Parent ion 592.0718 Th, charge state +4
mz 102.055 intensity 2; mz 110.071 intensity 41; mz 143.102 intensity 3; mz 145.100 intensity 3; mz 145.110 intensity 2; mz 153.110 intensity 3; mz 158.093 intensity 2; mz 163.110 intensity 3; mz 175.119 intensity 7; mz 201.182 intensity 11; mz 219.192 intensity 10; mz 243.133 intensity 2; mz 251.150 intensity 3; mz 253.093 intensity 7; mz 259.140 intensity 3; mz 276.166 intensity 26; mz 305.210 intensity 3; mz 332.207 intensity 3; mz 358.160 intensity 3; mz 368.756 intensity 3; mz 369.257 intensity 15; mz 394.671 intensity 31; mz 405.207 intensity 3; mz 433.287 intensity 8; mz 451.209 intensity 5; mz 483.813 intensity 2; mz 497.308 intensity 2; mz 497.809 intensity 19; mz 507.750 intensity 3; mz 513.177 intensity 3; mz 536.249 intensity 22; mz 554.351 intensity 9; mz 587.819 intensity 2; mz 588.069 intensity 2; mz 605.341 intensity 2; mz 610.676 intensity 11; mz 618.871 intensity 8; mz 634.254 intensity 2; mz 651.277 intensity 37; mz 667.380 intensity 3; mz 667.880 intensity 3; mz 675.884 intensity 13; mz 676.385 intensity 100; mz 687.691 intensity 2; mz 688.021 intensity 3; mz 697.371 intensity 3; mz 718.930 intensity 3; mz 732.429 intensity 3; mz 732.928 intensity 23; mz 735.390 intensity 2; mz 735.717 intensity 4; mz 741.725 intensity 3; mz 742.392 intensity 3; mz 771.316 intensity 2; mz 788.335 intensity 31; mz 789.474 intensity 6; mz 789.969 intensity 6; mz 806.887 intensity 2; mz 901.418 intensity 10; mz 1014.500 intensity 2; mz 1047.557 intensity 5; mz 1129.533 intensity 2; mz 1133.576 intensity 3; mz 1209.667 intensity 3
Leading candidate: (itraq8)-K(itraq8)QELEDILHDMETR (prob. 99%)
Elemental formula: C87[13C]14H169N27[15N]2O33S | Calculated mass: 2364.2569 Da | Error: +0.5 ppm | Explained intensity: 83% | Taxon: Penaeus vannamei | Order not shown by the fragments: none
Annotated peaks: y(1) at 175.119; y(2) at 276.166; y(3) at 405.207; y(4) at 536.249; y(5) at 651.277; y(6) at 788.335; y(6)^2 at 394.671; y(7) at 901.418; y(7)^2 at 451.209; y(8) at 1014.500; y(8)^2 at 507.750; y(9) at 1129.533; b(1)^2 at 369.257; b(2)^2 at 433.287; b(3)^2 at 497.809; b(4)^2 at 554.351; b(5)^2 at 618.871; b(6)^2 at 676.385; b(7)^2 at 732.928; b(8)^2 at 789.474; b(10)^3 at 610.676; b(12)^3 at 697.371; y(1)-NH3 at 158.093; y(2)-NH3 at 259.140; y(5)-NH3 at 634.254; y(6)-NH3 at 771.316; b(6)-H2O^2 at 667.380; p-NH3^4 at 587.819; internal-EL at 243.133; internal-LH at 251.150; internal-HD at 253.093; internal-LED at 358.160; internal-HDME at 513.177; imm E at 102.055; imm H at 110.071; cleaved tag at 305.210; p-NH3^4+i at 588.069; b(6)-H2O^2+i at 667.880; b(8)^2+i at 789.969

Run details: Taxon: Penaeus vannamei. The sample: material: hepatopancreas; treatment: white spot syndrome virus infection; time: 12 h post infection. Enzymatic digestion was performed using trypsin. Spectrometer: Q Exactive HF.